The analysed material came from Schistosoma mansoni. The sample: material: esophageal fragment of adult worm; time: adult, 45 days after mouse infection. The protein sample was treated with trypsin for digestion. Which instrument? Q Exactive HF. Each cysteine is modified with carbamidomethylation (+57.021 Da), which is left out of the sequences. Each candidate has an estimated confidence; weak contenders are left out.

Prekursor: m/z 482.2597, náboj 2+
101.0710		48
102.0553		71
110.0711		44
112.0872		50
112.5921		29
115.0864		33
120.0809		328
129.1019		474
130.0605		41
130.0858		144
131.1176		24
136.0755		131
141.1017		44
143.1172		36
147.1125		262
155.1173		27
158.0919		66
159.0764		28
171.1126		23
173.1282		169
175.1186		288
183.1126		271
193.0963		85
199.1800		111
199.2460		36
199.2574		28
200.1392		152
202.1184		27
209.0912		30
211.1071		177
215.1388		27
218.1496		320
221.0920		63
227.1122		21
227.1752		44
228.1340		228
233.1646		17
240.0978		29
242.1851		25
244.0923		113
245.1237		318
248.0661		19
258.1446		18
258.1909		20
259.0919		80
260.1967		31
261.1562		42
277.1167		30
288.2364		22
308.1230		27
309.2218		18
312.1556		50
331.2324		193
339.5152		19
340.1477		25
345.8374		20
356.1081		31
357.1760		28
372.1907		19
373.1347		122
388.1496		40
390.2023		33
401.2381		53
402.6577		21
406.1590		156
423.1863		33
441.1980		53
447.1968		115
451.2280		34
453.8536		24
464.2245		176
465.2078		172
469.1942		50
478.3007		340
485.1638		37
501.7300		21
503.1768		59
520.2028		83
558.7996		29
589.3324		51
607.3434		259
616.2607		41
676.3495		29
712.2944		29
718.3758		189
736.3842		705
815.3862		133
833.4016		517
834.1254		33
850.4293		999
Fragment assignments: 147.1125: y1; 218.1496: y2; 331.2324: y3; 478.3007: y4; 607.3434: y5; 736.3842: y6; 850.4293: y7; 228.1340: b2; 357.1760: b3; 129.1019: y1-H2O; 130.0858: y1-NH3; 589.3324: y5-H2O; 718.3758: y6-H2O; 833.4016: y7-NH3; 211.1071: b2-NH3; 340.1477: b3-NH3; 469.1942: b4-NH3; 616.2607: b5-NH3; 200.1392: a2; 244.0923: int(NE); 259.0919: int(EE); 277.1167: int(EF); 372.1907: int(EFL-H2O); 373.1347: int(NEE); 388.1496: int(EEF-H2O); 390.2023: int(EFL); 406.1590: int(EEF); 520.2028: int(NEEF); 102.0553: E immonium; 120.0809: F immonium
Best hit: LNEEFLAK
P(correct): 99%
Mods: none; Formula: C44H70N10O14; Calculated mass: 962.5073 Da; Neutral mass: 962.505 Da; Order not shown by the fragments: none